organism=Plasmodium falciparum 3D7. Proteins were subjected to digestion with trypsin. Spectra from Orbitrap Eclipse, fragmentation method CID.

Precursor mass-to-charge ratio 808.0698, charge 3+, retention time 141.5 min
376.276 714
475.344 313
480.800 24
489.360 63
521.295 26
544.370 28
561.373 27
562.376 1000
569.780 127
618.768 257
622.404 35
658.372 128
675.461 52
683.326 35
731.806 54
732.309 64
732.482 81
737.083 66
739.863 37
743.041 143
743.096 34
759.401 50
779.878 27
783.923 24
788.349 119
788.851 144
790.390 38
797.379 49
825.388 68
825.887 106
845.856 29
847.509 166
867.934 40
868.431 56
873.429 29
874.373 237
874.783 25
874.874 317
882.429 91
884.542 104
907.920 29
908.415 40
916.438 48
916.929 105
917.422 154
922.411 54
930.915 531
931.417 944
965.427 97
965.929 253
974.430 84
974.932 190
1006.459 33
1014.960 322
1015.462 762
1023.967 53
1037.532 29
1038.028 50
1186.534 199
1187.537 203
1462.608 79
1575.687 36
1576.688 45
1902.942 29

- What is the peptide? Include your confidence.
  (+229.16)-NSNIILS(+79.97)S(+79.97)DEIDGISVK(+229.16) (prob. 99%)

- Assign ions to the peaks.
  376.28,y1
475.34,y2
480.80,y7^2
544.37,y3-H2O
562.38,y3
658.37,b4
675.46,y4
732.48,y5
847.51,y6
884.54,b6
1462.61,b10
1575.69,b11
1576.69,b11 M+1

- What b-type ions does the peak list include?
  b4, b6, b10 and b11.

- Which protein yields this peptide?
  Uncharacterized protein (PF3D7_1359900, A0A5K1K916), residues 1349 to 1365.